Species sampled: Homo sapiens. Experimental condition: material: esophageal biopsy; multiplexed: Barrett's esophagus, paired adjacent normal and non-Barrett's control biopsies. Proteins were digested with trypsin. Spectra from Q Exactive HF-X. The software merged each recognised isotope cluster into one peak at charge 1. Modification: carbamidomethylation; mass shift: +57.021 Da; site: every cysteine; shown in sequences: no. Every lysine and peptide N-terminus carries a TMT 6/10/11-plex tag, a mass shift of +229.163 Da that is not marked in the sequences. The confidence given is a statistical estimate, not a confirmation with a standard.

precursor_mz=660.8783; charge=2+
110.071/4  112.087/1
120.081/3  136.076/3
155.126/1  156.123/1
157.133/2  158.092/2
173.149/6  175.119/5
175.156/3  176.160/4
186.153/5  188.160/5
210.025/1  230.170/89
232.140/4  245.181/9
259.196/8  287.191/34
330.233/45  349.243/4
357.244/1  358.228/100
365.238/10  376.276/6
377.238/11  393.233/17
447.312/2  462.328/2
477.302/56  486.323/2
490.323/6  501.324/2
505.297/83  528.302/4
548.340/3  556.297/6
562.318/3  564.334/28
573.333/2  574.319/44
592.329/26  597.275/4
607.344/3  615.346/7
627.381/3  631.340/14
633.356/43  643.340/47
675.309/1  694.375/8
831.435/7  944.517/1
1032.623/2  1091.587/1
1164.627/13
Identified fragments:
376.276: y1 +K
447.312: y2 +A
607.344: y3 +C
694.375: y4 +S
831.435: y5 +H
944.517: y6 +I
377.238: b1 +F
490.323: b2 +I
627.381: b3 +H
349.243: a1
462.328: a2
110.071: immonium H
120.081: immonium F
230.170: tag ion
Rank 1: FIHSCAK
Match probability: 90%
Modified residues: only the fixed ones
Elemental formula: C54[13C]8H99N13[15N]2O14S
Theoretical neutral mass: 1319.7426 Da
Matched intensity: 18%
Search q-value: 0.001
From protein: Glucosamine 6-phosphate N-acetyltransferase (GNPNAT1, Q96EK6)
Position in protein: 109-115
Measured neutral mass: 1319.742 Da
Order taken from the database: none